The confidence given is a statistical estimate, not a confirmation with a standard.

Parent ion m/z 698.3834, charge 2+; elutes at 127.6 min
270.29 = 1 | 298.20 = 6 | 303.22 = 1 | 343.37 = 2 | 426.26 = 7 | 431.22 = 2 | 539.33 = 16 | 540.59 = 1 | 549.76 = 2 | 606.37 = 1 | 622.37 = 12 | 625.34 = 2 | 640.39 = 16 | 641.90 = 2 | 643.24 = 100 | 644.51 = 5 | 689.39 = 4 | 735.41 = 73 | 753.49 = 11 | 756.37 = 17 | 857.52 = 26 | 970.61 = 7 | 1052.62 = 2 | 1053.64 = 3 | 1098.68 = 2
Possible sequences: {"(+42.01)-AALQITLPDGAQR": "99%"}
Modifications: acetylation on the N-terminus
Molecular formula: C60H102N18O20
Monoisotopic mass: 1394.7518 Da
Matched intensity: 95%
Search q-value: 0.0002
From protein: threonine--tRNA ligase (PAPYR_30, A0ABQ8UUP6)
Location: 2-14
Measured neutral mass: 1394.752 Da
Annotated peaks: y2 303.22 | y4 431.22 | y6 643.24 | y7 756.37 | y8 857.52 | y9 970.61 | y10 1098.68 | y10++ 549.76 | b3 298.20 | b4 426.26 | b5 539.33 | b6 640.39 | b7 753.49 | y6-H2O 625.34 | b6-H2O 622.37 | b7-H2O 735.41 | a3 270.29 | p-H2O++ 689.39

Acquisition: Derived from Paratrimastix pyriformis. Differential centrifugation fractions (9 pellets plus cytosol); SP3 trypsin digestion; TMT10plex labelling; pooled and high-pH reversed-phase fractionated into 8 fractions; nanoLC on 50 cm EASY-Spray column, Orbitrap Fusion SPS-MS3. Experimental condition: material: cells; tmt channels: differential centrifugation subcellular fractions (LOPIT). Protein cleavage by trypsin. Spectra from Orbitrap Fusion, fragmentation method CID. Low-resolution MS/MS; allow 0.5 m/z on fragment masses.